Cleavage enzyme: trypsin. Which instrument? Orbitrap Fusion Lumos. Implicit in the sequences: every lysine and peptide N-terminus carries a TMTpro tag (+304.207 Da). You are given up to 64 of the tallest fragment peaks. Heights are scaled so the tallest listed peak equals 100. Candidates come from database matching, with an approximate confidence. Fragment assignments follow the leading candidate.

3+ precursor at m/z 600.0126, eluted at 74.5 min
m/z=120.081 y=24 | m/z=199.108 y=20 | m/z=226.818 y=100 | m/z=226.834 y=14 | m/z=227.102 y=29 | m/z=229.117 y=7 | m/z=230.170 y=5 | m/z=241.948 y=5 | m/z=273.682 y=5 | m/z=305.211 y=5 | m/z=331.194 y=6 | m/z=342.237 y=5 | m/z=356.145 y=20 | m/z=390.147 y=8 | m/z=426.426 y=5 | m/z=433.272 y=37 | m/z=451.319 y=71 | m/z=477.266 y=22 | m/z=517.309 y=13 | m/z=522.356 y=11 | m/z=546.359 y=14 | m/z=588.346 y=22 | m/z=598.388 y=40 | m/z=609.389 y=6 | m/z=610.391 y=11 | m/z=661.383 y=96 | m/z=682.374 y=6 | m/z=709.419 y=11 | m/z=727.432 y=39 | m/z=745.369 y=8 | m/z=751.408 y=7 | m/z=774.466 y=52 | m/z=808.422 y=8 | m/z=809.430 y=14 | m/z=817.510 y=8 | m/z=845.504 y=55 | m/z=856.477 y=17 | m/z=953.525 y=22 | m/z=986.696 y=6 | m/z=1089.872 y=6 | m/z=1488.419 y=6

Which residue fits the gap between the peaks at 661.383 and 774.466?
The two peaks differ by 113.083; this matches leucine or isoleucine (L/I), residue mass 113.084.

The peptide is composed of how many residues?
Length: 10 residues.

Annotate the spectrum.
y1 +K at 451.32; y2 +F at 598.39; y3 +E at 727.43; y4 +E at 856.48; y5 +P at 953.53; y5++ at 477.27; b1 +Q at 433.27; b2 +I at 546.36; b3 +D at 661.38; b4 +L at 774.47; b5 +A at 845.50; y3-H2O at 709.42; a5 at 817.51; internal-PE-CO at 199.11; internal-PE at 227.10; internal-ID at 229.12; internal-PEE at 356.15; immonium F at 120.08

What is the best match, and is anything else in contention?
QIDLAPEEFK
Match probability: 0.99
Runners-up: none in contention

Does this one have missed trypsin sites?
There are none.

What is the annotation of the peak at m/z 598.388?
The signal at m/z 598.388 is annotated y2: the last 2 residues (FK), charge 1+.

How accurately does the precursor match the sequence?
A theoretical m/z of 600.0129 puts the error at -0.5 ppm.

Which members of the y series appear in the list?
y1, y2, y3, y4 and y5.